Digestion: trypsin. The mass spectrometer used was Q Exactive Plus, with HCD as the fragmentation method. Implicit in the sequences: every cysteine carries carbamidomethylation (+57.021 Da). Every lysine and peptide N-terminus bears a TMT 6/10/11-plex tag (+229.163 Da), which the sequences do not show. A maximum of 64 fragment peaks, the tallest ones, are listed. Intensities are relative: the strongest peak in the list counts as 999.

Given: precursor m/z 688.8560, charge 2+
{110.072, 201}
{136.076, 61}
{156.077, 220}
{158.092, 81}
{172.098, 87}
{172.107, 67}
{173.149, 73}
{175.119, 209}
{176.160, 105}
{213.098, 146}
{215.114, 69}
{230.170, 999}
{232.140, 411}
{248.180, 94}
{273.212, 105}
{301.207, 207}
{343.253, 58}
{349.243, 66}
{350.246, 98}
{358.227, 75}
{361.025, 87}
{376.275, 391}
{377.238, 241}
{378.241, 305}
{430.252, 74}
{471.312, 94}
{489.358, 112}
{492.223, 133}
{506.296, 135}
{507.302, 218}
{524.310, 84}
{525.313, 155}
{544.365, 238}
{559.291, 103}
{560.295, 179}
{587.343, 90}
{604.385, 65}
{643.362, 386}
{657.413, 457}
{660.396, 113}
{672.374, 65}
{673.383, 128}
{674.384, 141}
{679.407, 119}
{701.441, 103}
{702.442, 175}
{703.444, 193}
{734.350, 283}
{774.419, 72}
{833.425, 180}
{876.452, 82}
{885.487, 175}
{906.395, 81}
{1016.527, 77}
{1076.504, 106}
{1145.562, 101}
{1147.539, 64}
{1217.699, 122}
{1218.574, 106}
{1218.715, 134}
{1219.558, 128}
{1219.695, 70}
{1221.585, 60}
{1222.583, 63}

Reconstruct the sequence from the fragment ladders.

The precursor appears at m/z 688.8560 with charge 2+; its neutral mass is 1375.697 Da.

y series | from C-terminus | start H2O + H+ (19.018):
y1 175.119: +156.101 = R
y2 232.140: +57.021 = G
y4 492.223: +260.083 = possibly E + M
y6 734.350: +242.127 = possibly E + L/I
y8 906.395: +172.045 = possibly D + G
y10 1076.504: +170.109 = possibly A + V, or G + L/I
Between the last y ion and the whole peptide (MH+): 300.20 = A with the terminal +229.16

Reading the b ions from the N-terminus, with a proton (1.007) as the start:
b1 301.207: +300.200 = A with the terminal +229.16
b2 358.227: +57.020 = G
b3 471.312: +113.085 = L/I
b5 643.362: +172.050 = possibly D + G
b7 885.487: +242.125 = possibly E + L/I
b8 1016.527: +131.040 = M
b9 1145.562: +129.035 = E
Last b ion to whole peptide (MH+, less water): 213.13 = possibly G + R

The steps fix AGL[gap 172.050][gap 242.125]MEGR, where a mass stands for residues that they leave open. L stands for leucine or isoleucine, which have the same mass.

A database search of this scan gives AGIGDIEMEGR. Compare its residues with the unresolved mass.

GD accounts for the 172.050 gap (calc. 172.048).
IE accounts for the 242.125 gap (calc. 242.127).
Peptide mass: 1375.697 Da (calculated).

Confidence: high
Fragment annotation:
158.092  y1-NH3
175.119  y1
215.114  y2-NH3
230.170  cleaved tag
232.140  y2
273.212  a1
301.207  b1
358.227  b2
471.312  b3
492.223  y4
643.362  b5
734.350  y6
885.487  b7
906.395  y8
1016.527  b8
1076.504  y10
1145.562  b9